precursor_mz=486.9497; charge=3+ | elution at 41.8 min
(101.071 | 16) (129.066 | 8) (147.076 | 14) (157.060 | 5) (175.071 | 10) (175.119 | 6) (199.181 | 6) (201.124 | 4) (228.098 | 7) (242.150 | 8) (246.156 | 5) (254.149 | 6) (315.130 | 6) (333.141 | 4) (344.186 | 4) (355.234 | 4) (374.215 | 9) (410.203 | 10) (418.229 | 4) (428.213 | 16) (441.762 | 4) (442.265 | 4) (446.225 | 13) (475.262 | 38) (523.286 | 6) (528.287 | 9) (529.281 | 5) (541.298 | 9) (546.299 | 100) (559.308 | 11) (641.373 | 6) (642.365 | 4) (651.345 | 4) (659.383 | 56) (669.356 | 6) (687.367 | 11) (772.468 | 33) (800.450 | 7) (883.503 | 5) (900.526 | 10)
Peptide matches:
#1 SSASLLQLLATQAR - 99%
Modifications: none
Chemical formula: C62H111N19O21
Calculated mass: 1457.8202 Da
Error: +4.8 ppm
Explained intensity: 89%
Precursor neutral mass: 1457.827 Da
Fragment matches:
* 101.071 = immonium Q
* 147.076 = a2
* 157.060 = b2-H2O
* 175.071 = b2
* 175.119 = y1
* 201.124 = int SL
* 228.098 = b3-H2O
* 242.150 = int LQ
* 246.156 = y2
* 315.130 = b4-H2O
* 333.141 = b4
* 355.234 = int LLQ
* 374.215 = y3
* 418.229 = a5
* 428.213 = b5-H2O
* 441.762 = y8-H2O^2
* 442.265 = int SLLQ
* 446.225 = b5
* 475.262 = y4
* 528.287 = y5-H2O
* 541.298 = b6-H2O
* 546.299 = y5
* 559.308 = b6
* 641.373 = y6-H2O
* 659.383 = y6
* 669.356 = b7-H2O
* 687.367 = b7
* 772.468 = y7
* 800.450 = b8
* 883.503 = y8-NH3
* 900.526 = y8

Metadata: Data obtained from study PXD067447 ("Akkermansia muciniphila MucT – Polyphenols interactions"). The sample was prepared from Akkermansia muciniphila ATCC BAA-835. Protease for the digest: trypsin. Note that the data were acquired on Orbitrap Exploris 480 with HCD fragmentation.